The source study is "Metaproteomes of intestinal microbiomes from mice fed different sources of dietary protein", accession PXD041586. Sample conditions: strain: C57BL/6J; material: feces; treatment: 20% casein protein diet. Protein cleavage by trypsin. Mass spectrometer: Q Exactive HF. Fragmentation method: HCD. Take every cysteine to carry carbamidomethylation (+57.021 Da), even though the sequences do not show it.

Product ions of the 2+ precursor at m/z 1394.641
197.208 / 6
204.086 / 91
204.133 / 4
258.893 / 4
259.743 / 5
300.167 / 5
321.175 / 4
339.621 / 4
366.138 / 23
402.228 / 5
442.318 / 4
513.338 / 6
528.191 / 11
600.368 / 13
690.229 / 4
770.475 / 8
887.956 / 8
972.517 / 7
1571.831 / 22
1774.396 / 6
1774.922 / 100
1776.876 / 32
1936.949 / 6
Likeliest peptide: IWVN[Glycan:HexNAc2Hex5]SSDGISPVIGK
How sure: strong, 90%
PTMs: an N-glycan of composition HexNAc2Hex5 on N4
Bonds covered: 6 of 14
Precursor neutral mass: 2787.267 Da
Order not shown by the fragments: I1-W2, V3-S5, S6-D7, G8-I9, P11-I13, G14-K15
Ions assigned:
  204.086 HexNAc oxonium
  204.133 y2
  300.167 b2
  366.138 HexHexNAc oxonium
  513.338 y5
  528.191 Hex2HexNAc oxonium
  600.368 y6
  770.475 y8
  887.956 Y1^2
  972.517 y10
  1571.831 Y0
  1774.922 Y1